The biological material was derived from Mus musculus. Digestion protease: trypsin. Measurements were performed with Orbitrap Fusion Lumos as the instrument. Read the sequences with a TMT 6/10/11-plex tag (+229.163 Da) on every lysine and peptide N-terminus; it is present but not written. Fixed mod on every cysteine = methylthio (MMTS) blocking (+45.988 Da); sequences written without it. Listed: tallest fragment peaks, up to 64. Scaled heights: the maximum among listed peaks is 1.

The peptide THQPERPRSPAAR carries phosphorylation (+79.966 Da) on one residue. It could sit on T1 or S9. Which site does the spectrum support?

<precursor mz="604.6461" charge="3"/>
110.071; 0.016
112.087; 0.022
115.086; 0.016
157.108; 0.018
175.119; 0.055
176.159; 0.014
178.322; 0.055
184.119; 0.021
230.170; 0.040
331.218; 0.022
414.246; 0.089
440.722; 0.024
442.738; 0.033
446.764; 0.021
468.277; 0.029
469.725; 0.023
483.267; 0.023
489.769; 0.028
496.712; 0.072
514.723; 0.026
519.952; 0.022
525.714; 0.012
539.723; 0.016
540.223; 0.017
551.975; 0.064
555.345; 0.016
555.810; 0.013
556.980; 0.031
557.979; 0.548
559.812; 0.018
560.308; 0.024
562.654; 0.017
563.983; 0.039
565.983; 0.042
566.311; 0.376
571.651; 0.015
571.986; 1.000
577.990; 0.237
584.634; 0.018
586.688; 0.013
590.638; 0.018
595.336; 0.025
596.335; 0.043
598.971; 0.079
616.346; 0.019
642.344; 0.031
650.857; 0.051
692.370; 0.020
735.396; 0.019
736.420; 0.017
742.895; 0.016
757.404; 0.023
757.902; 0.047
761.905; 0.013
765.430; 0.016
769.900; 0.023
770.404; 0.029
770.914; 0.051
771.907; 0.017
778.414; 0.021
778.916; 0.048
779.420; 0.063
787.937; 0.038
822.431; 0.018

The modified residue is S9: THQPERPRS[+79.9663]PAAR. Modification at S9 explains b2 at 468.277, b6^2 at 489.769 and b3 at 596.335; modification at T1 does not.

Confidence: 99%
Peak identities: 175.119 -> y1, 414.246 -> y4, 331.218 -> b1, 468.277 -> b2, 596.335 -> b3, 822.431 -> b5, 489.769 -> b6^2, 616.346 -> b8^2, 157.108 -> y1-H2O, 483.267 -> y5-H3PO4, 736.420 -> y7-H3PO4, 446.764 -> y8-H3PO4^2, 559.812 -> y10-H3PO4^2, 692.370 -> y12-H3PO4^2, 650.857 -> b9-H3PO4^2, 571.986 -> precursor-H3PO4^3, 598.971 -> precursor-NH3^3, 110.071 -> immonium H, 112.087 -> immonium R-NH3, 230.170 -> cleaved tag